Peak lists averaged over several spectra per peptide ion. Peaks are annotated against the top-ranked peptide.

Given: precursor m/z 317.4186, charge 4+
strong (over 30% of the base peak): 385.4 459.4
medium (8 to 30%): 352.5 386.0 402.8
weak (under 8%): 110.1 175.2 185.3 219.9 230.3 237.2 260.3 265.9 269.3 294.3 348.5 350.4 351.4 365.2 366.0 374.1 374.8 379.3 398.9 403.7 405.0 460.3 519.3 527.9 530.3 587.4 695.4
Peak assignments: [(175.2, "y1"), (230.3, "y3++"), (350.4, "b3"), (351.4, "b3 M+1"), (352.5, "y9+++"), (374.1, "y6++"), (385.4, "y10+++"), (402.8, "y7++"), (459.4, "y3 or y8++"), (527.9, "y9++")]
Candidates:
* IVHLGC(cam)GAFHR [very high]
Mods: carbamidomethylation on C6
Formula: C56H87N19O13S
Calculated monoisotopic mass: 1265.6451 Da
Explained intensity: 79%
Backbone bonds with an ion: 7 of 10
Protein's organism: Escherichia coli

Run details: Species of origin: Escherichia coli. Which fragmentation method? CID. Low-resolution MS/MS; allow 0.5 m/z on fragment masses.